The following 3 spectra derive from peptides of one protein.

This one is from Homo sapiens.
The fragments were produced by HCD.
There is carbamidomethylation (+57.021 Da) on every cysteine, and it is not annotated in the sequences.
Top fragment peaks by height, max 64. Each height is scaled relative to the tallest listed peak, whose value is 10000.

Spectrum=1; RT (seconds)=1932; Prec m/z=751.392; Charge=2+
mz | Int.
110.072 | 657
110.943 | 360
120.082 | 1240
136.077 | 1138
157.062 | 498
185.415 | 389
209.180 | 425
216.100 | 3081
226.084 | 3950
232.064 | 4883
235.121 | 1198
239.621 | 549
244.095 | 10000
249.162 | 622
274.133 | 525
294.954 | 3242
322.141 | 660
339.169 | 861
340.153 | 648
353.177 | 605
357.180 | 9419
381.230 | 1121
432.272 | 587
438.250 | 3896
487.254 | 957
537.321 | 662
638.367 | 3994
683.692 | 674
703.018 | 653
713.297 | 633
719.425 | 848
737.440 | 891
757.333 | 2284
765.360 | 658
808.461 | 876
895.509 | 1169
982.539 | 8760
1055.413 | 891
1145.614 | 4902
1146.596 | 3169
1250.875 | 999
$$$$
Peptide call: NELYSSAVTVGPHK
Confidence: confident
Marked peaks:
* 381.230 = y3
* 438.250 = y4
* 537.321 = y5
* 638.367 = y6
* 737.440 = y7
* 895.509 = y9
* 982.539 = y10
* 1145.614 = y11
* 244.095 = b2
* 357.180 = b3
* 719.425 = y7-18
* 226.084 = b2-18
* 339.169 = b3-18
* 340.153 = b3-17
* 216.100 = a2
* 235.121 = int. PH
* 110.072 = H immonium
* 136.077 = Y immonium

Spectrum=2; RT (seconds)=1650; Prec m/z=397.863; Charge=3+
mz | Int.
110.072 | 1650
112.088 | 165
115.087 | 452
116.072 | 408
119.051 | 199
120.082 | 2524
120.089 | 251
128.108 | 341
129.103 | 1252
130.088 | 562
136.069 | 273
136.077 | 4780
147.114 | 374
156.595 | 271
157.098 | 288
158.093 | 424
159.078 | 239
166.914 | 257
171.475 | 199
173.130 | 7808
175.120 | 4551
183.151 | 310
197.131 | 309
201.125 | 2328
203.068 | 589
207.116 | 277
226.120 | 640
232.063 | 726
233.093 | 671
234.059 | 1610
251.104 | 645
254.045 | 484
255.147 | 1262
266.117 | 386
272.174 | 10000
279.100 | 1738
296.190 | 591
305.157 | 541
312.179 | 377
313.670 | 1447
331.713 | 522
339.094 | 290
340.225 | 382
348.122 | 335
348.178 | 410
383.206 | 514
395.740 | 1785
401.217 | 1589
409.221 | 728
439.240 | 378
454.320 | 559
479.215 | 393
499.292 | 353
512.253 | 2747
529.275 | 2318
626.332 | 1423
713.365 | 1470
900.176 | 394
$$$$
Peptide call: SLYDSPQEPR
Confidence: confident
Marked peaks:
* 175.120 = y1
* 272.174 = y2
* 401.217 = y3
* 529.275 = y4
* 626.332 = y5
* 313.670 = y5(2+)
* 713.365 = y6
* 201.125 = b2
* 479.215 = b4
* 158.093 = y1-17
* 255.147 = y2-17
* 383.206 = y3-18
* 512.253 = y4-17
* 305.157 = y5-17(2+)
* 348.178 = y6-18(2+)
* 173.130 = a2
* 203.068 = int. DS
* 226.120 = int. PQ
* 251.104 = int. YD-28
* 279.100 = int. YD
* 112.088 = R-17 immonium
* 136.077 = Y immonium

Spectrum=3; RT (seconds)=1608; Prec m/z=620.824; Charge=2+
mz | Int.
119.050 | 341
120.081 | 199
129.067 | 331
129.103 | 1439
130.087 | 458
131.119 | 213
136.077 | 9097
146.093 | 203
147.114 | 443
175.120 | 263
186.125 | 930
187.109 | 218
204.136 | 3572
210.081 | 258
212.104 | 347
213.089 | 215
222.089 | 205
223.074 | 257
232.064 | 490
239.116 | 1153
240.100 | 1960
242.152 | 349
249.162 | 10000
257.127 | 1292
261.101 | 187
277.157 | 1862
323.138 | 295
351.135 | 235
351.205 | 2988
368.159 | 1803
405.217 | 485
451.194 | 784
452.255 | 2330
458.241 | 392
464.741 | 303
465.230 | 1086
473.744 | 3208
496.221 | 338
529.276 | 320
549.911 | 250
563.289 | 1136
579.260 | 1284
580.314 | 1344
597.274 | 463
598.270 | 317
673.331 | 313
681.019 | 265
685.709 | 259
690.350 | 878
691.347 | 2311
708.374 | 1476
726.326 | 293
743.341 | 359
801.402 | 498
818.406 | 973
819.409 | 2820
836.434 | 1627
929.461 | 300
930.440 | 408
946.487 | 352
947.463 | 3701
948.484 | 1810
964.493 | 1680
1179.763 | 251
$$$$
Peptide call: YLQQQQTFGK
Confidence: confident
Marked peaks:
* 147.114 = y1
* 204.136 = y2
* 351.205 = y3
* 452.255 = y4
* 580.314 = y5
* 708.374 = y6
* 836.434 = y7
* 964.493 = y8
* 277.157 = b2
* 405.217 = b3
* 129.103 = y1-18
* 130.087 = y1-17
* 186.125 = y2-18
* 187.109 = y2-17
* 563.289 = y5-17
* 691.347 = y6-17
* 819.409 = y7-17
* 946.487 = y8-18
* 947.463 = y8-17
* 473.744 = y8-18(2+)
* 249.162 = a2
* 242.152 = int. LQ
* 257.127 = int. QQ
* 120.081 = F immonium
* 136.077 = Y immonium

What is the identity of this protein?
Docking protein 2 (DOK2, O60496).

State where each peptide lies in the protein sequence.
YLQQQQTFGK (12-21), NELYSSAVTVGPHK (136-149), SLYDSPQEPR (355-364).

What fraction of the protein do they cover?
8%, that is 34 of 412 residues.